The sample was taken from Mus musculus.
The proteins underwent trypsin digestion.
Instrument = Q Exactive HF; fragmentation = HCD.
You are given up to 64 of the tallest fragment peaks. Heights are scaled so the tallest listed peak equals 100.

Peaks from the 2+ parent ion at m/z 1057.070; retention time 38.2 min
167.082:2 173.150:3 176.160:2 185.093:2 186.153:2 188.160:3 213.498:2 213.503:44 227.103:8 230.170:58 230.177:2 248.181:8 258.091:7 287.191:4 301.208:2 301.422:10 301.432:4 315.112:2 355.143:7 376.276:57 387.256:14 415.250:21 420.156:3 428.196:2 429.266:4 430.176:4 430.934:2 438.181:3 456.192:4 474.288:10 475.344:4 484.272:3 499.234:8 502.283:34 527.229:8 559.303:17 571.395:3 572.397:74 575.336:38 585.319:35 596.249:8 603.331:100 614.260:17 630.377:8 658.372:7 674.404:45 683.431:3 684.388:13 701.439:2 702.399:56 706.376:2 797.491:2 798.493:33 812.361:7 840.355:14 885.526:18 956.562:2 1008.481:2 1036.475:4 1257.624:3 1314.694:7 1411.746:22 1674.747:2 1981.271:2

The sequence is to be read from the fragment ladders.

Converting the precursor at m/z 1057.070 (2+) to neutral mass gives 2112.125 Da.

y series, C-terminal residue first, counted from water plus a proton (19.018):
y1 376.276: +357.258 = K(+229.16)
y2 475.344: +99.068 = V
y3 572.397: +97.053 = P
y4 701.439: +129.042 = E
y5 798.493: +97.054 = P
y6 885.526: +87.033 = S
y7 956.562: +71.036 = A
y? 1314.694: +358.132 = a gap that this step does not resolve
y? 1411.746: +97.052 = P
The gap from the last y ion to the whole peptide (MH+) is 701.39, which corresponds to a gap that this step does not resolve

Starting from a proton (1.007), the b series reads from the N-terminus:
b1 287.191: +286.184 = G with the terminal +229.16
b2 415.250: +128.059 = Q
b3 502.283: +87.033 = S
b4 603.331: +101.048 = T
b5 702.399: +99.068 = V

Together the steps give (+229.16)-GQSTVP{358.132}ASPEPVK(+229.16), with each open stretch written as its mass.

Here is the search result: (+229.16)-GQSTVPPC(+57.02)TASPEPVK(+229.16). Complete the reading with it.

The gap of 358.132 is PC(+57.02)T, calculated 358.131.
The whole peptide comes to 2112.129 Da, against 2112.125 measured.

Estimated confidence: almost certain, 99%
Peak identities:
m/z 167.08: int. SP-H2O
m/z 185.09: int. SP
m/z 227.10: int. PE
m/z 230.17: cleaved tag
m/z 258.09: int. PC(+57.02)
m/z 287.19: b_1
m/z 355.14: int. PPC(+57.02)
m/z 376.28: y_1
m/z 387.26: a_2
m/z 415.25: b_2
m/z 420.16: int. C(+57.02)TAS
m/z 430.18: int. PC(+57.02)TA
m/z 456.19: int. PPC(+57.02)T
m/z 474.29: a_3
m/z 475.34: y_2
m/z 484.27: b_3-H2O
m/z 502.28: b_3
m/z 527.23: int. PPC(+57.02)TA
m/z 572.40: y_3
m/z 575.34: a_4
m/z 585.32: b_4-H2O
m/z 603.33: b_4
m/z 614.26: int. PPC(+57.02)TAS
m/z 674.40: a_5
m/z 683.43: y_4-H2O
m/z 684.39: b_5-H2O
m/z 701.44: y_4
m/z 702.40: b_5
m/z 706.38: y_11++
m/z 798.49: y_5
m/z 885.53: y_6
m/z 956.56: y_7
m/z 1314.69: y_10
m/z 1411.75: y_11